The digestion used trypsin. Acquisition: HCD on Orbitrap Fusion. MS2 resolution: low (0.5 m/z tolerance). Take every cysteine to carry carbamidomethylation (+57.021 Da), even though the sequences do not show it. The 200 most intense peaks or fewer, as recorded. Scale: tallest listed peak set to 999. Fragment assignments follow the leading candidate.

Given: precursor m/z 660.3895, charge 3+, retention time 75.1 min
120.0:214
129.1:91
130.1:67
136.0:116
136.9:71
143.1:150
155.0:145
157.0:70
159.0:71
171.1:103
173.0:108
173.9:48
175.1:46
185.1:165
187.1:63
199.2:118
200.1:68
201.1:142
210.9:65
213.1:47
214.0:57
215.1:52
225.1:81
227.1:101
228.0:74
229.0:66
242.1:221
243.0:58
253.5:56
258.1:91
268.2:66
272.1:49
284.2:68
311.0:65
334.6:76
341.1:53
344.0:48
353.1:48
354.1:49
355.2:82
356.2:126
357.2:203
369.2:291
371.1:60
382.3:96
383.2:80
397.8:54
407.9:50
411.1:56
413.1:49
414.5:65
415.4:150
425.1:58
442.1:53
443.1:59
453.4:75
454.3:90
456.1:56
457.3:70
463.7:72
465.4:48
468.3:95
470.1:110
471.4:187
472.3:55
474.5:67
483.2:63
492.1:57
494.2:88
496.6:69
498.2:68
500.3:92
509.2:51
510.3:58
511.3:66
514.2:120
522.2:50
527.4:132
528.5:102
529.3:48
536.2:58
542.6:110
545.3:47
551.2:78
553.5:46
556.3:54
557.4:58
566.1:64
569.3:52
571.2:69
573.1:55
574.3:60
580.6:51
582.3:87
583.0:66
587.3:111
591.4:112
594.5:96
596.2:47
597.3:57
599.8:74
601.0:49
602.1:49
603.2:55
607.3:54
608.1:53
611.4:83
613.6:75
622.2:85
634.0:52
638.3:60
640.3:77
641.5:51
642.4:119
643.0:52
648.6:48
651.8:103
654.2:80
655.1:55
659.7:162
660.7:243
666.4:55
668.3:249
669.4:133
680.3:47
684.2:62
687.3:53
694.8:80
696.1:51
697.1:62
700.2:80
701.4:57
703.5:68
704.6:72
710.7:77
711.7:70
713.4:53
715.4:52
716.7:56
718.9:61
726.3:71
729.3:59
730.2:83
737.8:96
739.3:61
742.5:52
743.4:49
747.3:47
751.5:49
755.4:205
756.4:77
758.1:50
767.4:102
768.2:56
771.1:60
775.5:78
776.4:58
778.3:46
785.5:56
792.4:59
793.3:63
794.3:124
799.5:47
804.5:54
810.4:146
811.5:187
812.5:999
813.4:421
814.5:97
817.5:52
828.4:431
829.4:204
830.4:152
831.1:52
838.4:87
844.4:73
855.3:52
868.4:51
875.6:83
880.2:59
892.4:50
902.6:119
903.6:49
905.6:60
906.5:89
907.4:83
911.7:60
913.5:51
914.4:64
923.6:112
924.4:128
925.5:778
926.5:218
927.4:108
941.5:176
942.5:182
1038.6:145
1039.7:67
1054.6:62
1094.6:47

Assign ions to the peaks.
y8 812.5, y9 925.5, b8 828.4, y8 13C 813.4, y3 369.2, y6 668.3, b2 242.1, y9 13C 926.5, y7 or b15++ 755.4, b8 13C 829.4, b9++ 471.4, b9 941.5, y3++ 185.1, y1 155.0, y10 1038.6, b6 642.4, y4 470.1, b3 355.2, b2-NH3 225.1, y10 13C 1039.7, y2 268.2, b10 1054.6, b7 713.4

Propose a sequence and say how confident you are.
IQLSSLADLILGSPTTTIK[+8.0142] - 0.99

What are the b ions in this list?
b2, b3, b6, b7, b8, b9 and b10.

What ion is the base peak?
Ion: y8. m/z: 812.5. Corresponds to the last 8 residues (GSPTTTIK), charge 1+.